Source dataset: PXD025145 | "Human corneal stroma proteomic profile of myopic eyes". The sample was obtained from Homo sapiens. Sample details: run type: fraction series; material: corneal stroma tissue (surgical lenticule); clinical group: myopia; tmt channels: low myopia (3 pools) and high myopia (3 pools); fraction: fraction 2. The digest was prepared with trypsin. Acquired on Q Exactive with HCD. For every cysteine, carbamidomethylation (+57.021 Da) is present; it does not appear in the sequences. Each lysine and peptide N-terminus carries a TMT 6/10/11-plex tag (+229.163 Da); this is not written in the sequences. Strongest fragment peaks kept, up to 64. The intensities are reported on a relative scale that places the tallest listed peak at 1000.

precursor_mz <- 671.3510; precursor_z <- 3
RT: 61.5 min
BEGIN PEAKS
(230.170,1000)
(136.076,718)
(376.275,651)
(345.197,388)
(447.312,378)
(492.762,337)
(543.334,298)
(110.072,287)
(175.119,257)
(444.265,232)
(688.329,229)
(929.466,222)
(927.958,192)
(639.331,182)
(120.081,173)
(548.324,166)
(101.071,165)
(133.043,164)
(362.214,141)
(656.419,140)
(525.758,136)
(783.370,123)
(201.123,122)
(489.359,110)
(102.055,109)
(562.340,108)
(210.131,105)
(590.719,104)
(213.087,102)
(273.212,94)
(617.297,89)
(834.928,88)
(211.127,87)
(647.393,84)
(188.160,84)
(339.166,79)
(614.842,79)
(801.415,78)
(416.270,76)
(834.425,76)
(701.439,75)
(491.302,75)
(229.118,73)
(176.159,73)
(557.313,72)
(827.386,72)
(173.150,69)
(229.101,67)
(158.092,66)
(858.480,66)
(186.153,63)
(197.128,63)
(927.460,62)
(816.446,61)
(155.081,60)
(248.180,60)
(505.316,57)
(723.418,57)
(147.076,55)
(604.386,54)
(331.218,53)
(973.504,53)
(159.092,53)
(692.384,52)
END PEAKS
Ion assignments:
376.275  y(1)
447.312  y(2)
562.340  y(3)
834.425  y(13)++
345.197  b(1)
444.265  b(2)
543.334  b(3)
656.419  b(4)
816.446  b(5)
416.270  a(2)
102.055  imm E
133.043  imm C(cam)
230.170  intact tag
834.928  y(13)++ iso1
Putative IDs:
1) DVVICPDASLEDAK, carrying a sodium ion in place of a proton (+21.982 Da) at an undetermined site (90%)
Protein's organism: Homo sapiens